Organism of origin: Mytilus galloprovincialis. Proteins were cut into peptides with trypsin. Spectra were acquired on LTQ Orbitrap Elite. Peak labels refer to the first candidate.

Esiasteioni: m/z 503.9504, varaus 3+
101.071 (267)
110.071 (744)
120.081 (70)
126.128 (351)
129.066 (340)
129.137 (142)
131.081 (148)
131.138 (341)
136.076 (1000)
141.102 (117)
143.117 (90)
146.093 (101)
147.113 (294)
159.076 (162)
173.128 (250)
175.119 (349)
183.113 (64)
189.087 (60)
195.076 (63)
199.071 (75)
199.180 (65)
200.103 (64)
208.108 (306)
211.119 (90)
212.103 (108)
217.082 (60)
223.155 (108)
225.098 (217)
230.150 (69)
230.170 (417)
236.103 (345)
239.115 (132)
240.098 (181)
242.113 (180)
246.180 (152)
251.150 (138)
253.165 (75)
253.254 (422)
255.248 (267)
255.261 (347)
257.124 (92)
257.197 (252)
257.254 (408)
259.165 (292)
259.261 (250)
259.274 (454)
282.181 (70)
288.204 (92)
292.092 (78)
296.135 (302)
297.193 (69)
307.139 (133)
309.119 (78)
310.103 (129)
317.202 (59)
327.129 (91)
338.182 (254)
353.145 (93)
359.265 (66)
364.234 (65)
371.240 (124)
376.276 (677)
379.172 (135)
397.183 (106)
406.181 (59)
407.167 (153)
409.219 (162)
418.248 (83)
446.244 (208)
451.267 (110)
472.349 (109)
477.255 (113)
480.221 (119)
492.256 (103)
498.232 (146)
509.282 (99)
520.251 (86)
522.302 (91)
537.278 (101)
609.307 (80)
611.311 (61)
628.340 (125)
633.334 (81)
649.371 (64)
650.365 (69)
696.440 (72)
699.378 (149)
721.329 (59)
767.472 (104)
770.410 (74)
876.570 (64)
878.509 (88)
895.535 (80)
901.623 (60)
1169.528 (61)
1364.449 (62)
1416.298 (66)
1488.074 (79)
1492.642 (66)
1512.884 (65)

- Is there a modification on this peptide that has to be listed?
  None.

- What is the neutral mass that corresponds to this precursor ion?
  1508.829 Da, where the mass equals 3 times (m/z − 1.00728).

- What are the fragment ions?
  - y_1 +K, 147.113
- y_2 +V, 246.180
- y_3 +L, 359.265
- y_4 +L, 472.349
- y_6 +SH, 696.440
- y_7 +A, 767.472
- y_8 +Q, 895.535
- b_2 +QQ, 257.124
- y_8-NH3, 878.509
- b_2-H2O, 239.115
- b_2-NH3, 240.098
- b_3-NH3, 327.129
- b_4-H2O, 397.183
- b_5-H2O, 498.232
- a_1, 101.071
- H immonium, 110.071

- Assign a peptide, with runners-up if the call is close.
  QQSATVQASHLLVK
Match probability: 0.99